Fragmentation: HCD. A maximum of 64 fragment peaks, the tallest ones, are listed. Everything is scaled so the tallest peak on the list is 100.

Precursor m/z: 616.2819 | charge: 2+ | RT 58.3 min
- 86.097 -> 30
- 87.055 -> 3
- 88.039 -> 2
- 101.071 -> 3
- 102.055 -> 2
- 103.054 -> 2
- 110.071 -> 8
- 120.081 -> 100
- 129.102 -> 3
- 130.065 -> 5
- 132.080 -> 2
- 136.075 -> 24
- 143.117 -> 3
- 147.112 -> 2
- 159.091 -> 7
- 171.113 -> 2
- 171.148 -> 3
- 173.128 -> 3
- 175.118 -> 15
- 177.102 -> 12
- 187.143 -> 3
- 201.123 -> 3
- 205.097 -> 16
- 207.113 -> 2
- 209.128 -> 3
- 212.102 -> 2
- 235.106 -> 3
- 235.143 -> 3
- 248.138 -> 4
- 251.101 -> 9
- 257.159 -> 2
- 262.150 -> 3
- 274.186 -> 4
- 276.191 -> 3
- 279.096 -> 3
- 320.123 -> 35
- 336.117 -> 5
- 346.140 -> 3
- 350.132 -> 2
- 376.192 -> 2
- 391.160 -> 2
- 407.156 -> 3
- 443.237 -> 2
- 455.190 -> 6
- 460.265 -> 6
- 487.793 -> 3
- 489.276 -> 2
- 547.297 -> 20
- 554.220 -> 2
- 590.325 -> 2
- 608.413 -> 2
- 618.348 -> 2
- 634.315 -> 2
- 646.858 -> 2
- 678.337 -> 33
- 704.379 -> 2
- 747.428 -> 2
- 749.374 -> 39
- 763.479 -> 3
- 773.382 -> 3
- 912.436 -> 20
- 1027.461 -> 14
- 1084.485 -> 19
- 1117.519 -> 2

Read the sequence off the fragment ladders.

Neutral precursor mass: 1230.549 Da, from m/z 616.2819 at charge 2+.

The y series goes from the C-terminus, and its starting value is water plus a proton (19.018):
y1 175.118: +156.100 = R
y2 274.186: +99.068 = V
y3 460.265: +186.079 = W
y4 547.297: +87.032 = S
y5 678.337: +131.040 = M
y6 749.374: +71.037 = A
y7 912.436: +163.062 = Y
y8 1027.461: +115.025 = D
y9 1084.485: +57.024 = G
The gap from the last y ion to the whole peptide (MH+) is 147.07, which corresponds to F

b series (read from the N-terminus; start 1.007, a proton):
b2 205.097: +204.090 = a gap consistent with F + G
b3 320.123: +115.026 = D
b5 554.220: +234.097 = a gap consistent with A + Y, or F + S, or H + P

The matched sequence, FGDYAMSWVR, has a theoretical mass of 1230.549 Da.

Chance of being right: 99%
Fragment matches: 175.118 (y1), 274.186 (y2), 460.265 (y3), 547.297 (y4), 678.337 (y5), 749.374 (y6), 912.436 (y7), 1027.461 (y8), 1084.485 (y9), 205.097 (b2), 320.123 (b3), 554.220 (b5), 257.159 (y2-NH3), 443.237 (y3-NH3), 177.102 (a2), 207.113 (internal YA-CO), 235.106 (internal YA), 251.101 (internal DY-CO), 279.096 (internal DY), 336.117 (internal GDY), 350.132 (internal DYA), 407.156 (internal GDYA), 88.039 (immonium D), 120.081 (immonium F), 136.075 (immonium Y), 159.091 (immonium W)